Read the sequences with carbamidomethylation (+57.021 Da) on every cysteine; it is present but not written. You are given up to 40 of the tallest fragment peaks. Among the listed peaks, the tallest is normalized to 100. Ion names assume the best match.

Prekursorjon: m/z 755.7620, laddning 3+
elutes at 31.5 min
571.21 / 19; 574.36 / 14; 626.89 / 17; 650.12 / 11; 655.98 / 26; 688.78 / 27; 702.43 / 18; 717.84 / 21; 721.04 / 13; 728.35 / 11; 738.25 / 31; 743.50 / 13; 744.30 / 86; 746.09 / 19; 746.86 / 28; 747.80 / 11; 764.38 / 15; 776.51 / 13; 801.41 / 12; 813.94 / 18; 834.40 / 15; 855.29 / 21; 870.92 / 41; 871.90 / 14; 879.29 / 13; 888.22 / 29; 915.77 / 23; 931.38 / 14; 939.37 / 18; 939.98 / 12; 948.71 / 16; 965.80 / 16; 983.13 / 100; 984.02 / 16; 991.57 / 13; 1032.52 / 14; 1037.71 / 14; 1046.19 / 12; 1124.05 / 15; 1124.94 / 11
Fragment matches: 574.36: y5 | 702.43: y6 | 801.41: y7 | 571.21: y10^2+ | 721.04: y13^2+ | 764.38: y14^2+ | 813.94: y15^2+ | 870.92: y16^2+ | 983.13: y18^2+ | 1032.52: y19^2+ | 738.25: b7 | 1046.19: b20^2+
Putative IDs:
1. NSVSHNVSALDLLNVKTVAKR - 99%
Elemental formula: C97H169N31O31 | Error: +1.8 ppm | Matched intensity: 36% | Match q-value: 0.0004 | Species: Trichococcus patagoniensis | Precursor neutral mass: 2264.264 Da | Residues whose order the peaks leave open: N1-S2, S4-H5, A9-D11, L12-N14, T17-K20

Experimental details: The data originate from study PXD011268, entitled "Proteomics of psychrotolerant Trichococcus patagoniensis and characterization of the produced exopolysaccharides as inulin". Organism: Trichococcus patagoniensis. Recorded for this sample: strain: DSM 18806T; material: cells; treatment: growth at 30 °C; extract: French press lysate, in-gel tryptic digest; fraction: gel slice a. The digestion used trypsin. The fragmentation method was CID, and the measurements were made on LTQ Orbitrap. Fragment m/z values are accurate only to about 0.5.